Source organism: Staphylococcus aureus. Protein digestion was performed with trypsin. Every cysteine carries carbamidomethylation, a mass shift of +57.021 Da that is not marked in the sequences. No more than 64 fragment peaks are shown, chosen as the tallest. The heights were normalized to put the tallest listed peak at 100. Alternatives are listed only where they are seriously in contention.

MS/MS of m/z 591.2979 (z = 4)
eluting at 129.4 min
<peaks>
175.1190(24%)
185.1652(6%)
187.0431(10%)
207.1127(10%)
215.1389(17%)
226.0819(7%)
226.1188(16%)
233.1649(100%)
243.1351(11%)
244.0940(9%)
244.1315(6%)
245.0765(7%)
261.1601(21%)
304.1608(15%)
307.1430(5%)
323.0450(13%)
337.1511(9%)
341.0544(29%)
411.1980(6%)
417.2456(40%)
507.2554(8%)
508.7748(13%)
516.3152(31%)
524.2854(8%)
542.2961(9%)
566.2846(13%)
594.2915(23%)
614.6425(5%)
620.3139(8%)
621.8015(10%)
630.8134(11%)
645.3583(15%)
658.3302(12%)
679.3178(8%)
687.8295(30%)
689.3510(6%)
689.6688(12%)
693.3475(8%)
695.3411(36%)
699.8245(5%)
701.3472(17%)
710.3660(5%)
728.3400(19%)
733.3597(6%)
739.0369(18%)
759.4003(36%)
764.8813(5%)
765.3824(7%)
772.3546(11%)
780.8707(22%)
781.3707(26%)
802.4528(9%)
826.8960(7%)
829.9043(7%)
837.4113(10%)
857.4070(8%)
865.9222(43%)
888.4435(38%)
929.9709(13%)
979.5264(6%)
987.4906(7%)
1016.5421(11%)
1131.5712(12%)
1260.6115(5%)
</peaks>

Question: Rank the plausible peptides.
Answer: FLENKGLWNEDKENEVIER
Confidence in the match: 99%

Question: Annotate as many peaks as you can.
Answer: 175.1190 = y1, 215.1389 = internal LE-CO, 226.0819 = internal EN-H2O, 233.1649 = a2, 243.1351 = internal LE, 244.0940 = internal EN, 244.1315 = internal DK, 245.0765 = internal ED, 261.1601 = b2, 304.1608 = y2, 417.2456 = y3, 508.7748 = y8++, 516.3152 = y4, 566.2846 = y9++, 620.3139 = y15+++, 621.8015 = y10-H2O++, 630.8134 = y10++, 645.3583 = y5, 658.3302 = y16+++, 679.3178 = y11-NH3++, 687.8295 = y11++, 701.3472 = y17+++, 739.0369 = y18+++, 759.4003 = y6, 772.3546 = y12-NH3++, 780.8707 = y12++, 781.3707 = y12++ 13C, 802.4528 = b7, 837.4113 = y13++, 857.4070 = y14-NH3++, 865.9222 = y14++, 888.4435 = y7, 929.9709 = y15++, 1016.5421 = y8, 1131.5712 = y9, 1260.6115 = y10

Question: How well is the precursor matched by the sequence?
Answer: Theoretical m/z 591.2973; mass error +1.0 ppm.

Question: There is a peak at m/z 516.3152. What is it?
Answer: You are looking at y4 at m/z 516.3152, which corresponds to the last 4 residues (VIER), charge 1+.